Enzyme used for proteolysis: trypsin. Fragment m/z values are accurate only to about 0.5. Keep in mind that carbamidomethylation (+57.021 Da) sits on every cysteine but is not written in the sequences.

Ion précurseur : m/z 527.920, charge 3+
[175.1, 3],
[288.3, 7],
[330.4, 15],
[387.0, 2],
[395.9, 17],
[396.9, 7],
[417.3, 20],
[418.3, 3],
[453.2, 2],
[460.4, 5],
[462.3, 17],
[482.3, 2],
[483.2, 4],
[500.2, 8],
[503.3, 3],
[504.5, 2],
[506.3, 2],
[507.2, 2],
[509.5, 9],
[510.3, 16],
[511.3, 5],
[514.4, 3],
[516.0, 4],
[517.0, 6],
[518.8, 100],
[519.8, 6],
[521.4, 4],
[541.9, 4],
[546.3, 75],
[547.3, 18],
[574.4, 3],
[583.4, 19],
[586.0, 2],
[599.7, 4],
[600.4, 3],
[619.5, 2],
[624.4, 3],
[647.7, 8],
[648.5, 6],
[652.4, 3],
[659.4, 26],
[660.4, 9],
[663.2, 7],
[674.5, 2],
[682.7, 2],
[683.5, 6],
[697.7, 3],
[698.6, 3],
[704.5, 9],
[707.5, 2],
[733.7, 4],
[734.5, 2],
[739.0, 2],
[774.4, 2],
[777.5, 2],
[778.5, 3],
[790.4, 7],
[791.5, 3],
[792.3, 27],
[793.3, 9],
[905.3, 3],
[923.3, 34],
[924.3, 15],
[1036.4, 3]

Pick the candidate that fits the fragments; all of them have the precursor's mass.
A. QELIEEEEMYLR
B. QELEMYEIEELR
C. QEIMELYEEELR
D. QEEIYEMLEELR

Option D. Matching the b and y ions to the spectrum gives 3 for A, 11 for B, 6 for C and 16 for D.

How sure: 0.99
Ions assigned: 175.1 y1, 288.3 y2, 417.3 y3, 546.3 y4, 659.4 y5, 330.4 y5^2, 790.4 y6, 395.9 y6^2, 460.4 y7^2, 541.9 y8^2, 500.2 b4, 663.2 b5, 792.3 b6, 923.3 b7, 462.3 b7^2, 518.8 b8^2, 583.4 b9^2, 704.5 b11^2, 482.3 b4-H2O, 483.2 b4-NH3, 418.3 y3 M+1, 547.3 y4 M+1, 660.4 y5 M+1, 791.5 y6 M+1, 793.3 b6 M+1, 924.3 b7 M+1